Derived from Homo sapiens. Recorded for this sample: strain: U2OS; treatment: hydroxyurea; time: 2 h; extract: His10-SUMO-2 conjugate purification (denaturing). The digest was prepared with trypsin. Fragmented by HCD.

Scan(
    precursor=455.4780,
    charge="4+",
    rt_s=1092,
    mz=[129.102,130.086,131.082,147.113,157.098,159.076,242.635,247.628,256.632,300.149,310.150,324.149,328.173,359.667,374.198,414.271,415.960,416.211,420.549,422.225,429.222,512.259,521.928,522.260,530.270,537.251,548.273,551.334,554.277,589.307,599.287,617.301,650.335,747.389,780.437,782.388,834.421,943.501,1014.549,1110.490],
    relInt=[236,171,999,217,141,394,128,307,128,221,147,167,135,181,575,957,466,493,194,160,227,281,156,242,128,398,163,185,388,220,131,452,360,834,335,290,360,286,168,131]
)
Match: SAPSTHSHAYTQHPGIK
Est. probability: 99%
Not ruled out: none
Monoisotopic mass: 1817.8809 Da
Precursor error: +1.1 ppm
Share of listed intensity explained: 48%
Bonds covered: 7 of 16
Observed mass: 1817.883 Da
Order not shown by the fragments: S1-A2, S4-A9, T11-Q12, P14-I16
Fragment annotation:
y1: 147.113
y4: 414.271
y5: 551.334
y7: 780.437
y8: 943.501
y14 2+: 782.388
y14 3+: 521.928
y15 3+: 554.277
y15 4+: 415.960
b2: 159.076
y1-H2O: 129.102
y1-NH3: 130.086
a2: 131.082
y15 4+ 13C: 416.211
y14 3+ 13C: 522.260